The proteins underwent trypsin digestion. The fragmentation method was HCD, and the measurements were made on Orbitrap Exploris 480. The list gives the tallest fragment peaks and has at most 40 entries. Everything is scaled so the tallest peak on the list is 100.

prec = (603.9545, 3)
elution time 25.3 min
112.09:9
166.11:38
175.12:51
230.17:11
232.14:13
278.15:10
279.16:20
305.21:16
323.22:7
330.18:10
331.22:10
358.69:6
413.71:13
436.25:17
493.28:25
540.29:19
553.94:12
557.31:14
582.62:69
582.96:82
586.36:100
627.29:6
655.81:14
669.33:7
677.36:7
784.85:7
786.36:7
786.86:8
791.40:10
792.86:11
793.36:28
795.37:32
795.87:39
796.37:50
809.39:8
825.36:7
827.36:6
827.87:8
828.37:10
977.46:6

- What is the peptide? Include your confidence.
  (tmtpro)-MGPSGGEGM(ox)EPERR, 99%

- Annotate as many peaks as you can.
  imm(R-NH3) 112.09
y2²⁺ 166.11
y1 175.12
y4²⁺ 279.16
intact tag 305.21
y2 331.22
b1 436.25
b2 493.28
y4-NH3 540.29
y4 557.31
prec-CH4SO³⁺ 582.62
prec-CH4SO³⁺ M+1 582.96
y5-NH3 669.33
b4 677.36
b6 791.40
b8 977.46

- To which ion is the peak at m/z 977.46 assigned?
  m/z: 977.46 | Ion: b8 | Description: the first 8 residues (MGPSGGEG), charge 1+

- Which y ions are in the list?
  y1, y2 and y4.

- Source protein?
  LIM and SH3 domain protein 1 (LASP1, Q14847), residues 131 to 144.